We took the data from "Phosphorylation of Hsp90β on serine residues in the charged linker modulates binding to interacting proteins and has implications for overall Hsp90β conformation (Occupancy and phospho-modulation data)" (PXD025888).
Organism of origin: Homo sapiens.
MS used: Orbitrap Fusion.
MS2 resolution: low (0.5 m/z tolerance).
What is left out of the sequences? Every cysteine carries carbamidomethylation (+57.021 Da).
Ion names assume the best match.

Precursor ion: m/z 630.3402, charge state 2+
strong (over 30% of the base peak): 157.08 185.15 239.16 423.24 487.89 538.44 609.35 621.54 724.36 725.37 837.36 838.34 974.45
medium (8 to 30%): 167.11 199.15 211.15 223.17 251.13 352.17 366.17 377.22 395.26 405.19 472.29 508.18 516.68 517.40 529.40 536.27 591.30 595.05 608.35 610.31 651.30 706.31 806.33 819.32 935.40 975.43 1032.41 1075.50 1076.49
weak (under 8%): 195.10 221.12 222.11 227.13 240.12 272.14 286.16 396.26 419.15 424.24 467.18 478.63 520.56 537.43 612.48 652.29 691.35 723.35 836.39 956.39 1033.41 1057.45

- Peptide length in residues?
  11 residues.

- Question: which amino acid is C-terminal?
  Arginine (R)

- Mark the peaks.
  157.08 = a2; 167.11 = b2-H2O or y1-H2O; 185.15 = y1 or b2; 272.14 = y2; 286.16 = b3; 395.26 = a4; 405.19 = b4-H2O; 419.15 = y7++; 423.24 = b4; 424.24 = b4 M+1; 472.29 = y4; 487.89 = y8++; 529.40 = y9-H2O++ or b10-H2O++; 536.27 = b5; 538.44 = y9++ or b10++; 591.30 = y5-H2O; 595.05 = y10++; 609.35 = y5; 610.31 = y5 M+1; 621.54 = precursor-H2O++; 651.30 = b6; 652.29 = b6 M+1; 706.31 = y6-H2O; 724.36 = y6; 725.37 = y6 M+1; 837.36 = y7; 838.34 = y7 M+1; 974.45 = y8; 975.43 = y8 M+1; 1075.50 = y9 or b10

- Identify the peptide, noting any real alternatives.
  ALTHIDHSLSR[Label:13C(6)15N(4)] (confidence 0.99)

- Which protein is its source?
  Methionine--tRNA ligase, cytoplasmic (MARS1, P56192), residues 120 to 130.